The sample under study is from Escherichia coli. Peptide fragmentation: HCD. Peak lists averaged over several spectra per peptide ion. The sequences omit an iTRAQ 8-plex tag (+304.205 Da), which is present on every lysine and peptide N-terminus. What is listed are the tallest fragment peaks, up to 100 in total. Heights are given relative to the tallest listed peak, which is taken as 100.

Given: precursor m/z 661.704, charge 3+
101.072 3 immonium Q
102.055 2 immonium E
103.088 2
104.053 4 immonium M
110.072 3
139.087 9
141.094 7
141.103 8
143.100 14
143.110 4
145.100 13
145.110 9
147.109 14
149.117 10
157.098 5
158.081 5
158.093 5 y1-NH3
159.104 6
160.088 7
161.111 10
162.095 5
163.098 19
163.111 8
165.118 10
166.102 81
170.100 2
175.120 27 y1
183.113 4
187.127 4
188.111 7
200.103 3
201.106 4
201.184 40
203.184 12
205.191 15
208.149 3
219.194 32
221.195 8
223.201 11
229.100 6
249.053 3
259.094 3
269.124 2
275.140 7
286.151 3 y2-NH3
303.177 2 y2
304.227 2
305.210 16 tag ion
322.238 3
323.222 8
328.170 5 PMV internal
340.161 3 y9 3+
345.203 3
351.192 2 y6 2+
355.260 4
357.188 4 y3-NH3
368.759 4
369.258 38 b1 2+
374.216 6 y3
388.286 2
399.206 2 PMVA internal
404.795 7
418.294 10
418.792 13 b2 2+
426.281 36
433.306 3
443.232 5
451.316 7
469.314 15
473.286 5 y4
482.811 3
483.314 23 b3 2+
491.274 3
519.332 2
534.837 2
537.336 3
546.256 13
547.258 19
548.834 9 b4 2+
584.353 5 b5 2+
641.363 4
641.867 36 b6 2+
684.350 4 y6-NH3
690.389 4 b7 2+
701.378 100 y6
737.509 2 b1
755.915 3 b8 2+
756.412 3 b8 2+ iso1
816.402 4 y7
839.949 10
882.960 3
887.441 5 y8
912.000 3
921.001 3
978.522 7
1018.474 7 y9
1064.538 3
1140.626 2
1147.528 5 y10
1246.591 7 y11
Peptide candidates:
- KVEMADPMVAQR (0.99)
PTMs: only the fixed ones; Chemical formula: C71[13C]14H147N23[15N]2O24S2; Calculated mass: 1982.0903 Da; Bonds covered: 11 of 11; Taxon: Escherichia coli